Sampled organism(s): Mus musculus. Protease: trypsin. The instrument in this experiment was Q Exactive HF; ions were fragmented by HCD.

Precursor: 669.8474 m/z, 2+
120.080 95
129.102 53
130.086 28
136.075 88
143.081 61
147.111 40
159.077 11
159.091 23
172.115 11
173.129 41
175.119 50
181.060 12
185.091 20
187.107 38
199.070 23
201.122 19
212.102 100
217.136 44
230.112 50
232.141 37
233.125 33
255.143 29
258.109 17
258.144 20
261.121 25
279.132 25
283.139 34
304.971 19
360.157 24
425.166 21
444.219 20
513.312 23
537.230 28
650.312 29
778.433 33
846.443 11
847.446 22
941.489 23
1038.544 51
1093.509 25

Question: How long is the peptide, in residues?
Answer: Peptide length = 12 residues.

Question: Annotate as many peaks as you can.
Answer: immonium F = 120.08, y1-H2O+ = 129.10, y1-NH3+ = 130.09, immonium Y = 136.08, b2+ = 143.08, y1+ = 147.11, internal-AS = 159.08, b3-H2O+ = 212.10, b3+ = 230.11, internal-PY-CO = 233.13, y2-H2O+ = 258.14, internal-PY = 261.12, b4-H2O+ = 283.14, internal-PYFE = 537.23, internal-PYFEI = 650.31, y6+ = 778.43, y7+ = 941.49, y8+ = 1038.54

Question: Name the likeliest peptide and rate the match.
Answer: AASAPYFEILEK
P(correct): 0.99

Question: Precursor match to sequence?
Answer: A theoretical m/z of 669.8506 puts the error at -4.8 ppm.